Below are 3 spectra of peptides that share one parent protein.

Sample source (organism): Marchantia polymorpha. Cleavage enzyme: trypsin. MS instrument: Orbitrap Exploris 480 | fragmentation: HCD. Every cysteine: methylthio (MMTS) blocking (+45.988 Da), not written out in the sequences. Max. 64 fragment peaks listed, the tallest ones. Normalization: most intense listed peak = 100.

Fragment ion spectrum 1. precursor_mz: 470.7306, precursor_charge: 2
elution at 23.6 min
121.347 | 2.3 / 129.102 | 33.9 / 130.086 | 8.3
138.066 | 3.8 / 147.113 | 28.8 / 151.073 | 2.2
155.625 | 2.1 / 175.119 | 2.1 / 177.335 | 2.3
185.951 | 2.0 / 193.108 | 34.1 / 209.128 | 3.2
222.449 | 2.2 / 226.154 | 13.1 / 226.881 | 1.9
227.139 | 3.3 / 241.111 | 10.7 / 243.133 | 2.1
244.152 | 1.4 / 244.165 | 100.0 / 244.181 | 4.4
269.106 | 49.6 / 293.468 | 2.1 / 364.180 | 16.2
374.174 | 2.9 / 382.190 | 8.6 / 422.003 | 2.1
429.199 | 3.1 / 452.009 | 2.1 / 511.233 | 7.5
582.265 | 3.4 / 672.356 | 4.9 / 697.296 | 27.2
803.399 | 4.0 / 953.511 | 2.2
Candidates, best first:
1. HMLEADPK: 99%
Fragment annotation: y1 (147.113), y2 (244.165), y6 (672.356), y7 (803.399), b2 (269.106), b3 (382.190), b4 (511.233), b5 (582.265), b6 (697.296), y1-H2O (129.102), y1-NH3 (130.086), y2-H2O (226.154), y2-NH3 (227.139), b3-H2O (364.180), a2 (241.111), int(LE) (243.133), int(MLE) (374.174), int(LEAD) (429.199)

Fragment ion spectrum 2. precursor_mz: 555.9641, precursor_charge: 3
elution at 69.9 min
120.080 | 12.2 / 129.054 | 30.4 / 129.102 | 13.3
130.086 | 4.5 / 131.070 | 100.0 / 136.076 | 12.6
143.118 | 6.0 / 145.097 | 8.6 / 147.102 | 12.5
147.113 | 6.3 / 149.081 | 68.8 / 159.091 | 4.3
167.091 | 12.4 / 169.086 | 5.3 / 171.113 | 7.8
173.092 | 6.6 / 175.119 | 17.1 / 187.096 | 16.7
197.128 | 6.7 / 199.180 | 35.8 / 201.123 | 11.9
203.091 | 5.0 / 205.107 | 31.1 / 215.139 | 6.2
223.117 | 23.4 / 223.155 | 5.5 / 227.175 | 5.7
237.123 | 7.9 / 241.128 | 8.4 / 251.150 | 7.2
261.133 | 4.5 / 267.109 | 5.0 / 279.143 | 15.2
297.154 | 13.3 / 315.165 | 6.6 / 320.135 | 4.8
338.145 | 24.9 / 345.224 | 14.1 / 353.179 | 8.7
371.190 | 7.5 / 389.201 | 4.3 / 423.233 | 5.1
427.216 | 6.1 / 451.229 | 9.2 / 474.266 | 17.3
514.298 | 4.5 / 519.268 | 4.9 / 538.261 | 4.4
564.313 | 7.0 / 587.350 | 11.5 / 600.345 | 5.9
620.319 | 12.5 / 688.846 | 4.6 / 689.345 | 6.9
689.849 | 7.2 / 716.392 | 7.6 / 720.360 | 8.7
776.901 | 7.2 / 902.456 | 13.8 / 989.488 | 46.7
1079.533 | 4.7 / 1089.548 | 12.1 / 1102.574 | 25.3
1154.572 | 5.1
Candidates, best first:
1. IIAEHLSGEEIEGLR: 99%
Fragment annotation: y1 (175.119), y3 (345.224), y4 (474.266), y5 (587.350), y6 (716.392), y8 (902.456), y9 (989.488), y10 (1102.574), y11++ (620.319), y13++ (720.360), y14++ (776.901), b2 (227.175), b5 (564.313), b10 (1079.533), b13++ (689.849), a2 (199.180), int(AEH-H2O) (320.135), int(AEH) (338.145), int(IAEH) (451.229)

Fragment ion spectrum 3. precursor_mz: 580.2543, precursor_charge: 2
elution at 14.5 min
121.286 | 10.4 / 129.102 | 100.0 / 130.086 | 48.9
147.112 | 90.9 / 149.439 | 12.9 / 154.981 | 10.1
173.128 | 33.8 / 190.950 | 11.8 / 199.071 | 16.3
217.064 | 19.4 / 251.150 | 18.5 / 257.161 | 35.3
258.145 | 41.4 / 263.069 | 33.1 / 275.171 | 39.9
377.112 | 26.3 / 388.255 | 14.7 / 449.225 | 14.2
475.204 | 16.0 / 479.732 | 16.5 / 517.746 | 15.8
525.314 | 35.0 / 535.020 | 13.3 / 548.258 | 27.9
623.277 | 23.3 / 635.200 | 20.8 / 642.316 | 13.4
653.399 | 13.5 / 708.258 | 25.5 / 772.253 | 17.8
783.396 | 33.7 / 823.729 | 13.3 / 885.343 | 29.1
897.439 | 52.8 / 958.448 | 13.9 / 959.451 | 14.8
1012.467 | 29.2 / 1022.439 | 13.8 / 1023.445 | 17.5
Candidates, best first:
1. M(+15.99)DNEEHLQK: 99%
Fragment annotation: y1 (147.112), y2 (275.171), y3 (388.255), y4 (525.314), y6 (783.396), y7 (897.439), y7++ (449.225), y8 (1012.467), b2 (263.069), b3 (377.112), b5 (635.200), b6 (772.253), b7 (885.343), y1-H2O (129.102), y1-NH3 (130.086), y2-H2O (257.161), y2-NH3 (258.145), b2-CH4SO (199.071), b6-CH4SO (708.258), parent-CH4SO++ (548.258), int(HL) (251.150)

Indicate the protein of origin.
non-specific serine/threonine protein kinase (AXG93_3052s1160, A0A176WKW2).

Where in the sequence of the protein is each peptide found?
HMLEADPK (380-387), IIAEHLSGEEIEGLR (436-450), MDNEEHLQK (515-523).

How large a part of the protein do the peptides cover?
5% (32 of 623 residues).